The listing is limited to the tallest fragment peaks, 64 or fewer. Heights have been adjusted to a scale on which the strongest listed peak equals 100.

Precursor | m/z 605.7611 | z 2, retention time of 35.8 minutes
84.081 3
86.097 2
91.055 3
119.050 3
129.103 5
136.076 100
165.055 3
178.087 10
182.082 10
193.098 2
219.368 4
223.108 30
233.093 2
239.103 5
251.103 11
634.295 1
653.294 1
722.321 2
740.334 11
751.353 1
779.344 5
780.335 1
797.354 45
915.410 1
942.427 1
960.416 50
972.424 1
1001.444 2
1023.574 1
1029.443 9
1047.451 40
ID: YSYGSRSGGGGY
Estimated probability: 0.99
Precursor mass error: +2.1 ppm
Backbone bonds with an ion: 7 of 11
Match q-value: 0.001
From protein: Serine/arginine-rich splicing factor 6 (SRSF6, Q13247)
Position in protein: 80-91
Precursor neutral mass: 1209.508 Da
Order not fixed by the main ion series: R6-G10
Annotated peaks:
mz,ion
182.082,y(1)
239.103,y(2)
653.294,y(7)
740.334,y(8)
797.354,y(9)
960.416,y(10)
1047.451,y(11)
251.103,b(2)
972.424,b(10)
1029.443,b(11)
722.321,y(8)-H2O
779.344,y(9)-H2O
780.335,y(9)-NH3
233.093,b(2)-H2O
223.108,a(2)
1001.444,a(11)
136.076,imm(Y)

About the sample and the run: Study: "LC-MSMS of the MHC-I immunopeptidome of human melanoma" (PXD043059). The sample is from Homo sapiens. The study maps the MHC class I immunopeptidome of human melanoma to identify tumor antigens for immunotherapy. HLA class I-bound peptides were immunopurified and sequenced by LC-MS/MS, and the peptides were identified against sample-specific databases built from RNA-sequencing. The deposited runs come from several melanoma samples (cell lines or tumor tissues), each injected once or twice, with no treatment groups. Sample conditions: extract: MHC class I immunoprecipitated peptides. Digestion protocol: none (no protease). Instrument | orbitrap.